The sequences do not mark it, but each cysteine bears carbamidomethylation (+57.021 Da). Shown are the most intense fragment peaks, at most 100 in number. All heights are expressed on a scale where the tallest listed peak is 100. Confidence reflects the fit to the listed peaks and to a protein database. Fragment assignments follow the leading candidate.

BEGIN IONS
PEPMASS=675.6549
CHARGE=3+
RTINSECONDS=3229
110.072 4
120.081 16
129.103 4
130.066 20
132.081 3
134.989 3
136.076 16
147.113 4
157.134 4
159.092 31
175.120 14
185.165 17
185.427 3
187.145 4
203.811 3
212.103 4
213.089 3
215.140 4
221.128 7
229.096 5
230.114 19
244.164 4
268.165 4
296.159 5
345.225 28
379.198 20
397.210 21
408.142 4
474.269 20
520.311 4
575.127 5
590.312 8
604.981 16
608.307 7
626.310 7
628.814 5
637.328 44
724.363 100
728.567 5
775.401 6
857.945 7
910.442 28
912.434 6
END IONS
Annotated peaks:
y1: 175.120
y3: 345.225
y4: 474.269
y5: 637.328
y6: 724.363
y7: 910.442
b3: 296.159
b4: 397.210
b6: 626.310
b4-H2O: 379.198
b6-H2O: 608.307
a3: 268.165
int LT-CO: 187.145
int TQ-H2O: 212.103
int LT: 215.140
int TQ: 230.114
imm. F: 120.081
imm. Y: 136.076
imm. W: 159.092
Putative IDs:
1. [-17.0265]-QALTQTFNNNWSYEGLR 99%
Mods: cyclisation to pyroglutamate on the N-terminus
Chemical formula: C90H129N25O29
Cleavages seen: 9 of 16
Source protein: Fasciculation and elongation protein zeta-1 (FEZ1, Q99689)
Measured neutral mass: 2023.943 Da
Order not shown by the fragments: Q1-L3, Q5-T6, F7-N10, G15-L16

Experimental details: Material from Homo sapiens was analysed. Fragmentation used: HCD.